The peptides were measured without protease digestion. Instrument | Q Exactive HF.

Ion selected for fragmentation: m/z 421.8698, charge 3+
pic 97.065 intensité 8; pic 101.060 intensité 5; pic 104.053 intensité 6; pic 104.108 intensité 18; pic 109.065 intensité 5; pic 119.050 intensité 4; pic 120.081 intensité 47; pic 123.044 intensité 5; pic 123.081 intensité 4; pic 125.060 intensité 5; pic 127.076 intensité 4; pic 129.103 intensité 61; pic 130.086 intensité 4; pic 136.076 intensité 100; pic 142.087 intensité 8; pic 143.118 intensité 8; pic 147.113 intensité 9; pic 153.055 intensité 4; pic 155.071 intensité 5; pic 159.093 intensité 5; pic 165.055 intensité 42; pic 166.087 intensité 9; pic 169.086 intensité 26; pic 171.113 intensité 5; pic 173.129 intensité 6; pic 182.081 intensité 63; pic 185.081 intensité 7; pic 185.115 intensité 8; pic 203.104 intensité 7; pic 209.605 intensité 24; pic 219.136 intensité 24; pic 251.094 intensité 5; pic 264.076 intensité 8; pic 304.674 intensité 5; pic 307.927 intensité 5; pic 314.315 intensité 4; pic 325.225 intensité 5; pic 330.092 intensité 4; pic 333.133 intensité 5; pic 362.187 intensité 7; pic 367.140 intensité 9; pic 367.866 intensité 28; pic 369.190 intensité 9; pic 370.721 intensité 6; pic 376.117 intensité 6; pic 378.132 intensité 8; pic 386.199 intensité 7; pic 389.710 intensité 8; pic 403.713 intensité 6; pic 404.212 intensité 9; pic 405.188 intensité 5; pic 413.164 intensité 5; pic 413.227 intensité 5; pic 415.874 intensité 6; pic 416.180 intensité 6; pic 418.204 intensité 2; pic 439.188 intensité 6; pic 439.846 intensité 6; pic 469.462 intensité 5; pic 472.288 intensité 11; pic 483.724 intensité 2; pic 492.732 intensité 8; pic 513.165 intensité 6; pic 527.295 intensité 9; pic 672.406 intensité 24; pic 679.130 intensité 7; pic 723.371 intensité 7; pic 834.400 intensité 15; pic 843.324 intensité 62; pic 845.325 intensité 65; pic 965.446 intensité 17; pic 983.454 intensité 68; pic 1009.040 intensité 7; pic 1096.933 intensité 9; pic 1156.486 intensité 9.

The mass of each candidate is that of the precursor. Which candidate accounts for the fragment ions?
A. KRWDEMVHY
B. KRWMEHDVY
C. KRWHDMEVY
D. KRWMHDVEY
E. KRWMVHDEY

Which one? C, KRWHDMEVY. Series b and y, matched ions: 3 for A, 2 for B, 5 for C, 1 for D and 1 for E.

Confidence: 99%
Ion assignments:
- y1, 182.081
- b4^2+, 304.674
- b5, 723.371
- b5^2+, 362.187
- b7, 983.454
- b7-H2O, 965.446
- int. DME, 376.117
- imm M, 104.053
- imm Y, 136.076
- imm W, 159.093